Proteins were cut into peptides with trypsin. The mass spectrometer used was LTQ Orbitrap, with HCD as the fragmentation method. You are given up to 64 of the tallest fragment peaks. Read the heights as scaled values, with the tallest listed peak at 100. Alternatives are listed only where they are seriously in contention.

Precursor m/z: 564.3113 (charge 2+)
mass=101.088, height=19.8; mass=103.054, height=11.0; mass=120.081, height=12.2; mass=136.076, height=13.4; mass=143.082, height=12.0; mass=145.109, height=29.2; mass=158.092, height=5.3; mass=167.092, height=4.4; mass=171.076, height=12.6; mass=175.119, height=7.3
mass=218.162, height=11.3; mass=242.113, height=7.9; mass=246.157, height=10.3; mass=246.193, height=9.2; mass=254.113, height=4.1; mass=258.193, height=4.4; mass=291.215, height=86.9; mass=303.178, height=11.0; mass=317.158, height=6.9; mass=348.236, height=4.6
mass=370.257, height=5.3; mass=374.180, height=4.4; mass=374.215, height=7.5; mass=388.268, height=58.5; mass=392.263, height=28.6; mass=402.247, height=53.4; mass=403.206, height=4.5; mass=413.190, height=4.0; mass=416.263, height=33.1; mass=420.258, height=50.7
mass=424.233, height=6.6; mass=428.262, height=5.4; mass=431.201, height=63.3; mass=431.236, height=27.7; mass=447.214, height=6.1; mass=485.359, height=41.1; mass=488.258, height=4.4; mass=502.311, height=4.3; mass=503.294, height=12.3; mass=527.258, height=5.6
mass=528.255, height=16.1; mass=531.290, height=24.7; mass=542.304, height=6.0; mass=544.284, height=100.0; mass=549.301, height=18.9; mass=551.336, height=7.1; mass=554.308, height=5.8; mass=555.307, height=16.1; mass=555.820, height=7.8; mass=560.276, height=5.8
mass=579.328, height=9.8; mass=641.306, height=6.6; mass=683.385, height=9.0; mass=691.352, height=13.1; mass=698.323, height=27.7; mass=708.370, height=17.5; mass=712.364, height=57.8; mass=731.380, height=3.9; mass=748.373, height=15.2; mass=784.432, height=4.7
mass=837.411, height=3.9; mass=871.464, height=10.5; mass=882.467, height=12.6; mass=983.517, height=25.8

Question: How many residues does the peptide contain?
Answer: Number of residues: 7.

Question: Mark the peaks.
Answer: 136.08 = imm. Y, 145.11 = whole tag, 218.16 = a1, 246.16 = b1, 291.22 = y1, 303.18 = b2, 388.27 = a3, 402.25 = y2-18, 416.26 = b3, 420.26 = y2, 531.29 = y3-18, 549.30 = y3, 555.31 = precursor-18^2+, 579.33 = b4, 708.37 = b5, 712.36 = y4, 837.41 = b6, 882.47 = y6

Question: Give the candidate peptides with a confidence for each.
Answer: (itraq4)-TGIYEEK(itraq4)
Reliability: 99%

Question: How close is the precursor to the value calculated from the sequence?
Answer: Theory gives m/z 564.3130; the error is then -2.9 ppm.

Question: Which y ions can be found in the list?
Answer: y1, y2, y3, y4 and y6.